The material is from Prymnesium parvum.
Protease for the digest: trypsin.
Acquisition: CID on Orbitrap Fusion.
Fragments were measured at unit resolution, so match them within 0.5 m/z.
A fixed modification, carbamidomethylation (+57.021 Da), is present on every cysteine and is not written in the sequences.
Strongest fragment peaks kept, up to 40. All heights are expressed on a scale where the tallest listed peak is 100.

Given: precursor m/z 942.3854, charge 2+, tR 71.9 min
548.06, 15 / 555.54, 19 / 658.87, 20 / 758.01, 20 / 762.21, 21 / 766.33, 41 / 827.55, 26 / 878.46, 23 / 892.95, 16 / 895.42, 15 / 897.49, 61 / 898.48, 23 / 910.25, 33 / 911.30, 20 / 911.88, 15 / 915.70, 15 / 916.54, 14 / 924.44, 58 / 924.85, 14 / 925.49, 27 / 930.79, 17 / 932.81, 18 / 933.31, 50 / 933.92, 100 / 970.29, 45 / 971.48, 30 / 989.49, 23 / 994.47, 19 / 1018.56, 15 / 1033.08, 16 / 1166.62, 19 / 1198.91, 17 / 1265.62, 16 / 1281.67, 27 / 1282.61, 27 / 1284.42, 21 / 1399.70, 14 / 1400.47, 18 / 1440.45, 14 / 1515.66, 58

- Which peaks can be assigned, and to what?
  m/z 766.33: y6
m/z 895.42: y7 +E
m/z 994.47: y8 +V
m/z 555.54: y9^2+ +D
m/z 1166.62: y10 +G
m/z 1281.67: y11 +D
m/z 827.55: y15^2+
m/z 892.95: y16^2+ +M
m/z 989.49: b10
m/z 1265.62: b12 +EF
m/z 878.46: y7-NH3
m/z 933.31: parent-H2O^2+
m/z 1282.61: y11 isotope

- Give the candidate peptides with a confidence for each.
  VMGDAEDGDVEFAEM[+15.9949]PR
Confidence: almost certain